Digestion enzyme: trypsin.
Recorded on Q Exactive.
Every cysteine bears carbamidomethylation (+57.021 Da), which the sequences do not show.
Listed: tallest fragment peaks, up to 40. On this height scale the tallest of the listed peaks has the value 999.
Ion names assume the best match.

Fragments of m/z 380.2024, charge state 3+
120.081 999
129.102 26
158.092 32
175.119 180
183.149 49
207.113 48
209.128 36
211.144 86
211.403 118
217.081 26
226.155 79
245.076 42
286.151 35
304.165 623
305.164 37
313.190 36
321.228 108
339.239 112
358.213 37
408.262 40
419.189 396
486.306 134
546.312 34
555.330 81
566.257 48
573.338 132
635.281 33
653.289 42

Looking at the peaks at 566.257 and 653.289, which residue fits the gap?
Gap 87.032: serine (S), residue mass 87.032.

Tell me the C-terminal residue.
That is arginine (R).

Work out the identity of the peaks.
175.119 is y1, 304.165 is y2, 419.189 is y3, 566.257 is y4, 653.289 is y5, 226.155 is b2, 339.239 is b3, 486.306 is b4, 573.338 is b5, 158.092 is y1-NH3, 286.151 is y2-H2O, 635.281 is y5-H2O, 209.128 is b2-NH3, 321.228 is b3-H2O, 555.330 is b5-H2O, 183.149 is int PL-CO, 211.144 is int PL, 217.081 is int DE-CO, 245.076 is int DE, 358.213 is int PLF, 120.081 is immonium F

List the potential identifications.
{"KPLFSFDER": "99%"}

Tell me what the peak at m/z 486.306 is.
m/z 486.306, ion b4, the first 4 residues (KPLF), charge 1+.

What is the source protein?
Phosphopantetheine adenylyltransferase (coaD, Q57D42), residues 42 to 50.

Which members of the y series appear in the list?
y1, y2, y3, y4 and y5.